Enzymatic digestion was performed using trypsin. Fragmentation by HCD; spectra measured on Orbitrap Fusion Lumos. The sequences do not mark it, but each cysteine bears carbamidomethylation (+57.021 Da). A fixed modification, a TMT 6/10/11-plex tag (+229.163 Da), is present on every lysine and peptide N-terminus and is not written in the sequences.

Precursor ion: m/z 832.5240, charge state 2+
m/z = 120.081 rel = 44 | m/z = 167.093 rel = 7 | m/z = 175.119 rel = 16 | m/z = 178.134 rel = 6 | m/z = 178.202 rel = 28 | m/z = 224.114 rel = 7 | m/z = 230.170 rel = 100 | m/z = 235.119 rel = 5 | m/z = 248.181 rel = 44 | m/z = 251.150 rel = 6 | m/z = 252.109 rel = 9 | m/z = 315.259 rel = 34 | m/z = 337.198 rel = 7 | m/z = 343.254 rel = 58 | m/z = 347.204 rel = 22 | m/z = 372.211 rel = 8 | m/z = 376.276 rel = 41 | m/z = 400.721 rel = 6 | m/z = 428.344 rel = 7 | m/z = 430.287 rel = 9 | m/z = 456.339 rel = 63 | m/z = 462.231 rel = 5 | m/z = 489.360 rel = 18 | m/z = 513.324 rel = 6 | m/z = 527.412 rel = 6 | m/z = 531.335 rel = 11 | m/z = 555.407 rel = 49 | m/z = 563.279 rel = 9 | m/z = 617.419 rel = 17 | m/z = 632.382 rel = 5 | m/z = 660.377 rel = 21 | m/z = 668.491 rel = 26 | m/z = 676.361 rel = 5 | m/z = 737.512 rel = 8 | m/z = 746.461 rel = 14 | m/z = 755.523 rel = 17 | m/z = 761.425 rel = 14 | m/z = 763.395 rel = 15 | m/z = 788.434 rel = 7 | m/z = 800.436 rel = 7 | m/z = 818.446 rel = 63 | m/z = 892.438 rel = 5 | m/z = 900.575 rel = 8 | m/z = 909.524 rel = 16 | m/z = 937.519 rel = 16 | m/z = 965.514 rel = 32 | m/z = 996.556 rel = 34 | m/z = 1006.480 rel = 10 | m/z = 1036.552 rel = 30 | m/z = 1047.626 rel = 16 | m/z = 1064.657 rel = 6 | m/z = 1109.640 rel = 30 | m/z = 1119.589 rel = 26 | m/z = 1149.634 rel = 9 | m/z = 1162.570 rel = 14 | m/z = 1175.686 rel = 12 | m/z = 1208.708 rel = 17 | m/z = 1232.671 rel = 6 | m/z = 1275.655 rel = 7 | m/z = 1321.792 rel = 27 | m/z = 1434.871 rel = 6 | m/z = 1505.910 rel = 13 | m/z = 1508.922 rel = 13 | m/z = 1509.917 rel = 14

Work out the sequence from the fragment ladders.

The precursor ion (m/z 832.5240, charge 2+) has a neutral mass of 1663.033 Da.

y series from the C-terminal end, starting value H2O + H+ (19.018):
y1 376.276: +357.258 = K(+229.16)
y2 489.360: +113.084 = L/I
y3 617.419: +128.059 = Q
y4 746.461: +129.042 = E
y5 909.524: +163.063 = Y
y6 996.556: +87.032 = S
y7 1109.640: +113.084 = L/I
y8 1208.708: +99.068 = V
y9 1321.792: +113.084 = L/I
Difference between MH+ and the last y ion: 342.25 = L/I with the terminal +229.16

Stepping through the b ions from the N-terminus, beginning from a proton (1.007):
b1 343.254: +342.247 = L/I with the terminal +229.16
b2 456.339: +113.085 = L/I
b3 555.407: +99.068 = V
b4 668.491: +113.084 = L/I
b5 755.523: +87.032 = S
b7 1047.626: +292.103 = possibly E + Y (order not shown)
b8 1175.686: +128.060 = Q
From the last b ion up to MH+ less water: 470.34 = possibly K(+229.16) + L/I (order not shown)

The sequence assigned to this spectrum is ILVLSYEQLK, and its computed mass is 1663.033 Da. The mass differences alone cannot distinguish L from I.

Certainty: 99%
Interpreted peaks:
376.28,y(1)
489.36,y(2)
617.42,y(3)
746.46,y(4)
909.52,y(5)
996.56,y(6)
1109.64,y(7)
1208.71,y(8)
1321.79,y(9)
343.25,b(1)
456.34,b(2)
555.41,b(3)
668.49,b(4)
755.52,b(5)
1047.63,b(7)
1175.69,b(8)
737.51,b(5)-H2O
900.58,b(6)-H2O
315.26,a(1)
428.34,a(2)
527.41,a(3)
230.17,tag ion